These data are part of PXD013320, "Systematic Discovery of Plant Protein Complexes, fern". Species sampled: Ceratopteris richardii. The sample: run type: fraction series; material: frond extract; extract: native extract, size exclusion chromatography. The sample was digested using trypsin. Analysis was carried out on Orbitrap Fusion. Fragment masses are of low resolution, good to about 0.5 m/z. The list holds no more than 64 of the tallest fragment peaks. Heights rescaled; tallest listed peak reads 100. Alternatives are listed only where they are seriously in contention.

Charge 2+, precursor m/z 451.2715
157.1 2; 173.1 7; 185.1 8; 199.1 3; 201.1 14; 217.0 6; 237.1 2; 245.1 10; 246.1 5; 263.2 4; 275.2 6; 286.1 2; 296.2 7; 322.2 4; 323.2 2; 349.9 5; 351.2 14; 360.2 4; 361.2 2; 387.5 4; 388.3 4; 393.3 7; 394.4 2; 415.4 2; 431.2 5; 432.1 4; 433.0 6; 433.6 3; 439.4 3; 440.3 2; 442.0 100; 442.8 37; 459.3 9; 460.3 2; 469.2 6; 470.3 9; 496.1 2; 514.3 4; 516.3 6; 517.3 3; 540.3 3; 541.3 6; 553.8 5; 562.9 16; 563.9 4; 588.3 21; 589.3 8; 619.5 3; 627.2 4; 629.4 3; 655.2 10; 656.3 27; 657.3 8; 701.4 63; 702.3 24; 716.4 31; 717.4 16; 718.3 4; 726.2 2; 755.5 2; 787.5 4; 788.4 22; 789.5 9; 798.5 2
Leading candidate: LSLEALGAK
Reliability: high
Could also be: none close
Calculated monoisotopic mass: 900.5280 Da | Precursor mass error: +0.5 ppm | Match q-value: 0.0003 | Organism: Ceratopteris richardii | Neutral mass: 900.528 Da | Order taken from the database: G7-A8
Ions assigned: 275.2 y3, 459.3 y5, 588.3 y6, 701.4 y7, 351.2 y7++, 788.4 y8, 201.1 b2, 514.3 b5, 755.5 b8, 296.2 b3-H2O, 173.1 a2, 442.0 p-H2O++, 460.3 y5 M+1, 589.3 y6 M+1, 702.3 y7 M+1, 789.5 y8 M+1